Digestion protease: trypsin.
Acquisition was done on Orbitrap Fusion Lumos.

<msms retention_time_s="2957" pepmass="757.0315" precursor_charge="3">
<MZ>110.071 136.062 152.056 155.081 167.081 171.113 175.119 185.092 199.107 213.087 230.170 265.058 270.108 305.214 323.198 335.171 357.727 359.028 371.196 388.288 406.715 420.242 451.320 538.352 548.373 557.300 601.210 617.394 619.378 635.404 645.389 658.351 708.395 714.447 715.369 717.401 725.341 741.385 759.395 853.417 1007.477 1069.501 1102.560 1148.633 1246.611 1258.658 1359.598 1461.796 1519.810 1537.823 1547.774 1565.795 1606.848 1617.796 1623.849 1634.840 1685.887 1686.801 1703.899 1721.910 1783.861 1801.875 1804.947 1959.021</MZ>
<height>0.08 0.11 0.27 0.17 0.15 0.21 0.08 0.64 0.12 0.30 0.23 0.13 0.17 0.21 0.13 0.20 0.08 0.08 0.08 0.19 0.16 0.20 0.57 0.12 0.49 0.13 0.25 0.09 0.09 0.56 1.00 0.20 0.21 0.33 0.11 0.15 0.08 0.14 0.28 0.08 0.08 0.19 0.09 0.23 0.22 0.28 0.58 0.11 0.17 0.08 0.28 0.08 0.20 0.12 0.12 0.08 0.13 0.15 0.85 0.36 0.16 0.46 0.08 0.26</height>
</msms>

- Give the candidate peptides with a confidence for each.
  (tmtpro)-DHTTPSENGDVPS(ph)PK(tmtpro) (probable)

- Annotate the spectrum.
  - y1+, 451.320
- y2+, 548.373
- y4-H3PO4+, 714.447
- b4+, 759.395
- whole tag, 305.214
- b1+, 420.242
- b3+, 658.351
- y4++, 406.715
- b4-H2O+, 741.385
- b2+, 557.300
- y3+, 715.369
- y3-H3PO4+, 617.394
- y4-H3PO4++, 357.727
- immonium H, 110.071
- b4-H2O++, 371.196